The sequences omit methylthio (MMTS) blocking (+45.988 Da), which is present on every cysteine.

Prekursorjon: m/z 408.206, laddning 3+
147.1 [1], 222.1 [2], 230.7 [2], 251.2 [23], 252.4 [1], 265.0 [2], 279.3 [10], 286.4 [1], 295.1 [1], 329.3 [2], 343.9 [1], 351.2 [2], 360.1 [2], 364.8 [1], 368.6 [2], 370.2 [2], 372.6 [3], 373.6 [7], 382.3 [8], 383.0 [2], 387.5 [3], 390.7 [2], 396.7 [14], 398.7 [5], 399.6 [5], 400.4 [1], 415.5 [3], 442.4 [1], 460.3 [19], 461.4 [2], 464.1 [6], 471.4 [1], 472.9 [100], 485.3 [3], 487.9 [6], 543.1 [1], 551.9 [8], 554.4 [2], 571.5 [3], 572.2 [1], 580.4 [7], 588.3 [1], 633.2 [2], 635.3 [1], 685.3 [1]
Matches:
- DYDKIQPTDK, 0.90
Theoretical neutral mass: 1221.5877 Da; Bond coverage: 3 of 9; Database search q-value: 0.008; Neutral mass: 1221.596 Da; Order not shown by the fragments: D1-Y2, K4-Q6, P7-K10
Labelled peaks:
- 460.3: y4
- 230.7: y4^2
- 415.5: y7^2
- 472.9: y8^2
- 279.3: b2
- 382.3: b6^2
- 251.2: a2
- 461.4: y4+i

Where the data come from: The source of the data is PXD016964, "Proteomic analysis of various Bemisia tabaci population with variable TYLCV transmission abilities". The sample was obtained from Bemisia tabaci. Experimental condition: material: whole adult insects; medium: cotton seedlings. Enzyme used for proteolysis: trypsin. Measurements were performed with LTQ Orbitrap Velos as the instrument. The fragment scans are low resolution (about ±0.5 m/z).